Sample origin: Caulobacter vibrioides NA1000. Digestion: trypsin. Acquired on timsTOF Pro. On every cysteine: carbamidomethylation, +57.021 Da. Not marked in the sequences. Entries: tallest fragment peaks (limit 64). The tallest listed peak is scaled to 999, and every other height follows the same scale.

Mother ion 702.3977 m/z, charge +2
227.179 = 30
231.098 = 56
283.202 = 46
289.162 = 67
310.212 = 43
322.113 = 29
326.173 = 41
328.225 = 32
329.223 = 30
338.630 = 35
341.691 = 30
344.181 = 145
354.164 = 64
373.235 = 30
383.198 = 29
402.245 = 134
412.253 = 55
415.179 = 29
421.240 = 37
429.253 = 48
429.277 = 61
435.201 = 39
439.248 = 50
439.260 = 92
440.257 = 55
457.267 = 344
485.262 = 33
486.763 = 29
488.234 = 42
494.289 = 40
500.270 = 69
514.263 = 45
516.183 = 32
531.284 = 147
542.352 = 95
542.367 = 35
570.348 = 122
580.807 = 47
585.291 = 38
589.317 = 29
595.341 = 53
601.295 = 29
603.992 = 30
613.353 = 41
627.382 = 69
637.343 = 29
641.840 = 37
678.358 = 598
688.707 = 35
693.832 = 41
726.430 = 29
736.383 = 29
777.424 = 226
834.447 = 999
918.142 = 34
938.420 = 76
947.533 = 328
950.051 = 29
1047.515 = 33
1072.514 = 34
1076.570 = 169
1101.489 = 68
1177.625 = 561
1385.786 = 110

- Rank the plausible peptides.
    LITELGVFEINR (99%)

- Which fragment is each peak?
  227.18 b2+ | 231.10 int(TE) | 289.16 y2+ | 310.21 b3-H2O+ | 326.17 int(ITE-H2O) | 328.23 b3+ | 344.18 int(ITE) | 402.25 y3+ | 439.26 b4-H2O+ | 457.27 b4+ | 514.26 y4-NH3+ | 531.28 y4+ | 542.35 a5+ | 570.35 b5+ | 580.81 y10-NH3++ | 589.32 y10++ | 627.38 b6+ | 637.34 y11-NH3++ | 678.36 y5+ | 726.43 b7+ | 777.42 y6+ | 834.45 y7+ | 947.53 y8+ | 1076.57 y9+ | 1177.63 y10+